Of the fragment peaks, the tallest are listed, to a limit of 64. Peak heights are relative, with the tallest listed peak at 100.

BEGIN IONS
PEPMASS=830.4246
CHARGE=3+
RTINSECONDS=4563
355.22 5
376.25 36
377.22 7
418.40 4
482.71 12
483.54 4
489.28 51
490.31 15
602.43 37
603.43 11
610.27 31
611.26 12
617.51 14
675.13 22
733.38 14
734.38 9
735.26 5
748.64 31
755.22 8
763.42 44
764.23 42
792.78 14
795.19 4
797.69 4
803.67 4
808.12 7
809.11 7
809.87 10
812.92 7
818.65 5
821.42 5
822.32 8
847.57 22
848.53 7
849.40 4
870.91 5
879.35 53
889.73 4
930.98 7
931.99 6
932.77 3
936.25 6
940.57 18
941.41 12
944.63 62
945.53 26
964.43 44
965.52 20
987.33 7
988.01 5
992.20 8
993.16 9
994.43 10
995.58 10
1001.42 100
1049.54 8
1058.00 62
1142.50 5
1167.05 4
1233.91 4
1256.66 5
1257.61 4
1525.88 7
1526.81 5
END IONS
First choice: [TMT6plex]-GHGEPQEPGDDFFNMLIK[TMT6plex]
Chance of being right: 0.99
Formula: C106[13C]8H171N25[15N]2O33S
Theoretical neutral mass: 2488.2462 Da
Precursor error: +2.3 ppm
Share of listed intensity explained: 70%
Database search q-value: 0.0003
From protein: G-protein-signaling modulator 1 (GPSM1, Q86YR5)
Observed mass: 2488.252 Da
Stretches of unproven order: G1-E4, P5-Q6, P8-D10
Matched peaks: 376.25 -> y1, 377.22 -> y1 iso1, 418.40 -> b6^2, 482.71 -> b7^2, 489.28 -> y2, 490.31 -> y2 iso1, 602.43 -> y3, 603.43 -> y3 iso1, 610.27 -> b4, 611.26 -> b4 iso1, 617.51 -> b10^2, 675.13 -> b11^2, 733.38 -> y4, 748.64 -> b12^2, 763.42 -> y11^2, 812.92 -> b13-18^2, 822.32 -> b13^2, 847.57 -> y5, 848.53 -> y5 iso1, 879.35 -> b14^2, 940.57 -> y14^2, 944.63 -> b15^2, 964.43 -> b7, 965.52 -> b7 iso1, 992.20 -> b16-18^2, 994.43 -> y6, 1001.42 -> b16^2, 1256.66 -> y8, 1257.61 -> y8 iso1, 1525.88 -> y11, 1526.81 -> y11 iso1

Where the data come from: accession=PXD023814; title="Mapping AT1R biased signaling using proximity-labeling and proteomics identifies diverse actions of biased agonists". Sample: Homo sapiens. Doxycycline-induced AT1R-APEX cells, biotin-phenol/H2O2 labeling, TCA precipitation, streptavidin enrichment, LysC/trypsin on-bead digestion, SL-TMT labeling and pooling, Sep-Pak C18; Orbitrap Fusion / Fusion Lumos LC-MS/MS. Sample details: material: cells (streptavidin-enriched proximity-labeled proteins); genotype: doxycycline-inducible AT1R-APEX overexpression; extract: biotin-streptavidin enrichment; method: TMT multiplexed labeling, Orbitrap. Cleaved with trypsin. Ion dissociation was performed by CID. MS2 resolution: low (0.5 m/z tolerance).